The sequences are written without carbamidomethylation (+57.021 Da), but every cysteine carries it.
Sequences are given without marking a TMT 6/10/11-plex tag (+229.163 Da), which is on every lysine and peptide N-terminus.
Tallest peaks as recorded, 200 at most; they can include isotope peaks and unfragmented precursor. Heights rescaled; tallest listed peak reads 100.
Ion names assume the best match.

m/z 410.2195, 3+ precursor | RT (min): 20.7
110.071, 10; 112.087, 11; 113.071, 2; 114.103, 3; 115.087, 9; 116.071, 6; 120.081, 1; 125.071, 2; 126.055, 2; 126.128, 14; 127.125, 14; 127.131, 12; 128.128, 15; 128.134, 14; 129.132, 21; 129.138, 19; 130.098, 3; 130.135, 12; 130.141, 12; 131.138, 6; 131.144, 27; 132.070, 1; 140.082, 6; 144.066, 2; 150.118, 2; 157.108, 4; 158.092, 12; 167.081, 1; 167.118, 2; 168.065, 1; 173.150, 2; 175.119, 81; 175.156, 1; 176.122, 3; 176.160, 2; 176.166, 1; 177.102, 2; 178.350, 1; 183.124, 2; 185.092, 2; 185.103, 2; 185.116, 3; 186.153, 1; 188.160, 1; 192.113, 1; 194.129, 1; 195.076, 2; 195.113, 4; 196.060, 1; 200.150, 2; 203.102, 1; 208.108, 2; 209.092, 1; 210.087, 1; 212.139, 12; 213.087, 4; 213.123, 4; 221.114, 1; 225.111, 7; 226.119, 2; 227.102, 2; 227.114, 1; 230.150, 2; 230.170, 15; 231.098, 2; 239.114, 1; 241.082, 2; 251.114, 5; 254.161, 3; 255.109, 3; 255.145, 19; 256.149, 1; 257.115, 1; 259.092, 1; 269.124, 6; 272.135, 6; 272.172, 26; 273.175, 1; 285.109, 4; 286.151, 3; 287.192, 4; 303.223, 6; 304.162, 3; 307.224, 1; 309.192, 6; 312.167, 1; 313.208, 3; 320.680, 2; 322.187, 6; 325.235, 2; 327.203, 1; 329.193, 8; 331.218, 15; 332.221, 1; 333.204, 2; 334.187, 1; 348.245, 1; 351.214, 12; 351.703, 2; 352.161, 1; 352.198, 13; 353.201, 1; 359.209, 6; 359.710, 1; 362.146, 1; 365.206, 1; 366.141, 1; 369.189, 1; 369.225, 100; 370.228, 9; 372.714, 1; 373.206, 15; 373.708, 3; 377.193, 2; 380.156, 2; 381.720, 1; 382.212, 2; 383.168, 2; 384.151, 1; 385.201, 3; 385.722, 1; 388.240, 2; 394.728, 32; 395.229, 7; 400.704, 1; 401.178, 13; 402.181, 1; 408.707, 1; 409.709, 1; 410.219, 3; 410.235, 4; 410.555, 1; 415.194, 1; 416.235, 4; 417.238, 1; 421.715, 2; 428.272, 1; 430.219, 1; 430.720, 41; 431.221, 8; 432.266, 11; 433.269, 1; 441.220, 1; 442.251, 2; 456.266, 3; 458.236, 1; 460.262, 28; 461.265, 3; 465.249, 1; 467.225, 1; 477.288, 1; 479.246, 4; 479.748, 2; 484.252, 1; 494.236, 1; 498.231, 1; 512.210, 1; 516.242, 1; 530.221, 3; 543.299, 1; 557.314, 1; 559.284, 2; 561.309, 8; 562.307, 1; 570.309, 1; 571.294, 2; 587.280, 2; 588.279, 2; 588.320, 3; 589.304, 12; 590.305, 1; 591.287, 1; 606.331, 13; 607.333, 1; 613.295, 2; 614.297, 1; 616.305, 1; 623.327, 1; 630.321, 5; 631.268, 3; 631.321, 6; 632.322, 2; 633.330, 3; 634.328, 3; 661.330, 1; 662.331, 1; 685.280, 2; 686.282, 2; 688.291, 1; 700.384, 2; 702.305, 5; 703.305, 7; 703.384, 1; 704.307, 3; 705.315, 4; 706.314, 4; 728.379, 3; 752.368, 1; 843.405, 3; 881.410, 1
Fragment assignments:
| m/z | ion |
|---|---|
| 175.119 | y1 +R |
| 272.172 | y2 +P |
| 369.225 | y3 +P |
| 185.116 | y3²⁺ |
| 484.252 | y4 +D |
| 320.680 | y5²⁺ +R |
| 385.201 | y6²⁺ +E |
| 331.218 | b1 +T |
| 460.262 | b2 +E |
| 589.304 | b3 +E |
| 373.206 | b4²⁺ +R |
| 430.720 | b5²⁺ +D |
| 479.246 | b6²⁺ +P |
| 157.108 | y1-H2O |
| 158.092 | y1-NH3 |
| 254.161 | y2-H2O |
| 255.145 | y2-NH3 |
| 351.214 | y3-H2O |
| 352.198 | y3-NH3 |
| 467.225 | y4-NH3 |
| 623.327 | y5-NH3 |
| 312.167 | y5-NH3²⁺ |
| 752.368 | y6-NH3 |
| 881.410 | y7-NH3 |
| 442.251 | b2-H2O |
| 571.294 | b3-H2O |
| 728.379 | b4-NH3 |
| 843.405 | b5-NH3 |
| 421.715 | b5-H2O²⁺ |
| 303.223 | a1 |
| 432.266 | a2 |
| 561.309 | a3 |
| 410.219 | prec³⁺ |
| 167.118 | internal PP-CO |
| 185.092 | internal DP-CO |
| 195.113 | internal PP |
| 213.087 | internal DP |
| 231.098 | internal EE-CO |
| 241.082 | internal EE-H2O |
| 259.092 | internal EE |
| 272.135 | internal RD |
| 286.151 | internal ER |
| 369.189 | internal RDP |
| 383.168 | internal ERD-H2O |
| 401.178 | internal ERD |
| 415.194 | internal EER |
| 498.231 | internal ERDP |
| 530.221 | internal EERD |
| 112.087 | imm. R-NH3 |
| 230.170 | whole tag |
| 126.128 | reporter ion |
| 127.125 | reporter ion |
| 127.131 | reporter ion |
| 128.128 | reporter ion |
| 128.134 | reporter ion |
| 129.132 | reporter ion |
| 129.138 | reporter ion |
| 130.135 | reporter ion |
| 130.141 | reporter ion |
| 131.138 | reporter ion |
| 131.144 | reporter ion |
| 176.122 | y1 isotope |
| 256.149 | y2-NH3 isotope |
| 273.175 | y2 isotope |
| 332.221 | b1 isotope |
| 353.201 | y3-NH3 isotope |
| 370.228 | y3 isotope |
| 373.708 | b4²⁺ isotope |
| 402.181 | internal ERD isotope |
| 410.555 | prec³⁺ isotope |
| 431.221 | b5²⁺ isotope |
| 433.269 | a2 isotope |
| 461.265 | b2 isotope |
| 479.748 | b6²⁺ isotope |
| 590.305 | b3 isotope |
Leading candidate: TEERDPPR - 0.99
Modified residues: only the fixed ones | Chemical formula: C48[13C]4H86N15[15N]O18 | Matched intensity: 68% | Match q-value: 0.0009 | Protein match: Eukaryotic translation initiation factor 3 subunit A (Eif3a, P23116) | Protein positions: 1285-1292 | Precursor neutral mass: 1227.637 Da

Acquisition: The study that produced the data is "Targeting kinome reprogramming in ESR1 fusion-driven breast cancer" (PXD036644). Species listed for the study: Homo sapiens and Mus musculus. The sample: material: patient-derived xenograft tumor; clinical group: ER-positive breast cancer; fraction: 04. The peptides come from proteins digested with trypsin. The mass spectrometer used was LTQ Orbitrap, with HCD as the fragmentation method.